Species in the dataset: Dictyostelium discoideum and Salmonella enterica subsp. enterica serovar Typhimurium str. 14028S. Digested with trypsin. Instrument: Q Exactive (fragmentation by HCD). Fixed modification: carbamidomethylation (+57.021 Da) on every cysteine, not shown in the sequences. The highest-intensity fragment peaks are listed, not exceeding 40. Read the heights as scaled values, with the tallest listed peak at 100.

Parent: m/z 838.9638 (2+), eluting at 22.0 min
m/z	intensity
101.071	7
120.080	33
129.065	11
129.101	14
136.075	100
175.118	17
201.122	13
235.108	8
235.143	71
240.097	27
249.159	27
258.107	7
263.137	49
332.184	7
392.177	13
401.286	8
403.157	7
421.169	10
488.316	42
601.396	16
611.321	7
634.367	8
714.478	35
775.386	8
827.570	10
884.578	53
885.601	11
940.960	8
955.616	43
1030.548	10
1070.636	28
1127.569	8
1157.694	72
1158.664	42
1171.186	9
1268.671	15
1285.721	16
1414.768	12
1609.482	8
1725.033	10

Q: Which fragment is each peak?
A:
- y1 +R, 175.118
- y3 +LL, 401.286
- y4 +S, 488.316
- y5 +I, 601.396
- y6 +L, 714.478
- y7 +L, 827.570
- y8 +G, 884.578
- y9 +A, 955.616
- y10 +D, 1070.636
- y11 +S, 1157.694
- y12 +Q, 1285.721
- y13 +E, 1414.768
- b2 +VY, 263.137
- b3 +E, 392.177
- y12-H2O++, 634.367
- a2, 235.143
- internal AG, 129.065
- internal IS, 201.122
- internal EQ-H2O, 240.097
- internal EQ, 258.107
- internal YEQ-H2O, 403.157
- internal YEQ, 421.169
- Imm-Q, 101.071
- Imm-Y, 136.075

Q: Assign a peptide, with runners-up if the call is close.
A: VYEQSDAGLLISLLR
Posterior probability: 0.99
Close rivals: n/a

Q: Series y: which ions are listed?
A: y1, y3, y4, y5, y6, y7, y8, y9, y10, y11, y12 and y13.

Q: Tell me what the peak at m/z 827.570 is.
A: What appears at m/z 827.570 is y7, namely the last 7 residues (LLISLLR), charge 1+.